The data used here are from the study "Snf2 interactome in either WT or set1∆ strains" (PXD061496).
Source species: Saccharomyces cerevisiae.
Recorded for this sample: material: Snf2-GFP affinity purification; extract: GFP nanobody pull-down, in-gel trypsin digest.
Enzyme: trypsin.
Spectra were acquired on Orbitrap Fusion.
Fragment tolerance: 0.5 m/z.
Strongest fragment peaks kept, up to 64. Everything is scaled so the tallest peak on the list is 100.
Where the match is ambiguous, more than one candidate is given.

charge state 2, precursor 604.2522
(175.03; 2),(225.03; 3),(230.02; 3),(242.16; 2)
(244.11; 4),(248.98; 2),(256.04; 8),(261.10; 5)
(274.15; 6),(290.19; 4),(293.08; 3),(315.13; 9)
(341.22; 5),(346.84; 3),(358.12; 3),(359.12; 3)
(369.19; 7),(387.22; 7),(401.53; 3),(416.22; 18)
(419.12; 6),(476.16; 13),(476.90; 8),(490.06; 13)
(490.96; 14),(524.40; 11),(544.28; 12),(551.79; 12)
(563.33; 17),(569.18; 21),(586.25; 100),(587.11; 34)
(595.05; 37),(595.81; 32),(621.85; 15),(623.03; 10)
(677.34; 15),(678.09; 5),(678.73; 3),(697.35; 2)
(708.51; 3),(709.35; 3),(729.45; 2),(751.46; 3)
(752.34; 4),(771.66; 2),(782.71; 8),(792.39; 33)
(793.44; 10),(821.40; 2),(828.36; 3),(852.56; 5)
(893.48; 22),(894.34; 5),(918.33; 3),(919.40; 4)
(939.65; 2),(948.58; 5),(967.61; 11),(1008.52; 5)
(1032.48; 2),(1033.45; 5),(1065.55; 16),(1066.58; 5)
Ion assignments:
- 175.03: y1
- 290.19: y2
- 476.16: y3
- 563.33: y4
- 677.34: y5
- 792.39: y6
- 893.48: y7
- 1008.52: y8
- 1065.55: y9
- 569.18: y10^2
- 315.13: b4
- 416.22: b5
- 918.33: b9
- 1033.45: b10
- 524.40: y9-H2O^2
- 595.05: parent-H2O^2
- 793.44: y6+i
- 894.34: y7+i
- 1066.58: y9+i
Proposed sequence: AAGDTN[Deamidated]NSWDR, moderate or AAGDTNN[Deamidated]SWDR, very low
These differ only in where the modification sits.
Measured neutral mass: 1206.490 Da